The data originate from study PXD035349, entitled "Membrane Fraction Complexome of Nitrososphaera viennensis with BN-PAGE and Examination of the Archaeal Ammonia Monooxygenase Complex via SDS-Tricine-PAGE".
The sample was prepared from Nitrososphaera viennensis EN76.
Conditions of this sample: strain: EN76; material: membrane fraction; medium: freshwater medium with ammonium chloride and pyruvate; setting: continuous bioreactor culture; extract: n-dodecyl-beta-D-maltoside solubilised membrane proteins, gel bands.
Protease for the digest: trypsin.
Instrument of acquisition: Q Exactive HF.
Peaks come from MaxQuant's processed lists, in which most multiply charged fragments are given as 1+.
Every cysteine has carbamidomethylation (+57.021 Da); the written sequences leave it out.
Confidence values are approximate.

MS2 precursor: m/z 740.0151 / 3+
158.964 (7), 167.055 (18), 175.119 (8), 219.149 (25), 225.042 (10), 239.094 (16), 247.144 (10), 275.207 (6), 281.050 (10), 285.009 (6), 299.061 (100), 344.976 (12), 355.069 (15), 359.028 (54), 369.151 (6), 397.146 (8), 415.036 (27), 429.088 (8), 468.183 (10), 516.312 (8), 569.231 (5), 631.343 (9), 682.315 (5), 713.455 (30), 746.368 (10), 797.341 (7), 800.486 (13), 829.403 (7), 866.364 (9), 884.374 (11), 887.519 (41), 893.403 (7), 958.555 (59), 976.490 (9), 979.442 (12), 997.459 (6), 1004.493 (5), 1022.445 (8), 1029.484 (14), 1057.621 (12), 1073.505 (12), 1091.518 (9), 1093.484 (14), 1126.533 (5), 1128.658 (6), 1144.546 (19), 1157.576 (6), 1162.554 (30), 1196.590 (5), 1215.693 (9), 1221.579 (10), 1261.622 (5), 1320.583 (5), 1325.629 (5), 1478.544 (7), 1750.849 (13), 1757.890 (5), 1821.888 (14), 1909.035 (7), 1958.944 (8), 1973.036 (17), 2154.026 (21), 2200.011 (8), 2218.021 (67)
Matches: {"SGDHATLDSIKAEM[Oxidation]N[Deamidated]DLIDR": "99%"}
Modifications: oxidation on M14 and deamidation on N15
Calculated mass: 2217.0219 Da
Share of listed intensity explained: 31%
Backbone bonds with an ion: 15 of 19
Protein match: Uncharacterized protein (NVIE_017410, A0A060HKK3)
Organism: Nitrososphaera viennensis
Observed mass: 2217.023 Da
Order not shown by the fragments: S1-D3, L17-D19
Peak labels: [(175.119, "y1"), (516.312, "y4"), (631.343, "y5"), (746.368, "y6"), (893.403, "y7"), (1022.445, "y8"), (1093.484, "y9"), (1221.579, "y10"), (1750.849, "y15"), (1821.888, "y16"), (1958.944, "y17"), (397.146, "b4"), (468.183, "b5"), (569.231, "b6"), (682.315, "b7"), (797.341, "b8"), (884.374, "b9"), (997.459, "b10"), (1196.590, "b12"), (1325.629, "b13"), (829.403, "y7-64"), (1029.484, "y9-64"), (1157.576, "y10-64"), (1757.890, "y16-64"), (866.364, "b9-18"), (979.442, "b10-18"), (369.151, "a4"), (2218.021, "precursor")]